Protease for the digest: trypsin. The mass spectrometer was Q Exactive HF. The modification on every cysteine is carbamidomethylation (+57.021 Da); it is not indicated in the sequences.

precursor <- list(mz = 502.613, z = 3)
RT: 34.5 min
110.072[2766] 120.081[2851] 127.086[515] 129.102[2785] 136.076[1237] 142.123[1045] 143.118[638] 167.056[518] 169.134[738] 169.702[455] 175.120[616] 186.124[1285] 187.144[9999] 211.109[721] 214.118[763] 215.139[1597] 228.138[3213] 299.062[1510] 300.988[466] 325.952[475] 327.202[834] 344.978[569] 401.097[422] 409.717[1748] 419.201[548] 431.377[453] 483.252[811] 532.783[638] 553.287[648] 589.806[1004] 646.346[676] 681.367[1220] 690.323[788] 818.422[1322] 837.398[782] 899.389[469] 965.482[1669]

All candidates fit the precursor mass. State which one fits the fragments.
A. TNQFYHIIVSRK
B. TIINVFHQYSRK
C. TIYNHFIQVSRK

Choose B, TIINVFHQYSRK. Matching the b and y ions to the spectrum gives 0 for A, 9 for B and 2 for C.

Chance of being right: 0.99
Annotated peaks:
- 110.072: H immonium
- 120.081: F immonium
- 129.102: y1-H2O
- 136.076: Y immonium
- 186.124: internal NV-CO
- 187.144: a2
- 214.118: internal NV
- 215.139: b2
- 327.202: internal INV
- 409.717: y6^2
- 483.252: y7^2
- 532.783: y8^2
- 589.806: y9^2
- 646.346: y10^2
- 681.367: y5
- 818.422: y6
- 965.482: y7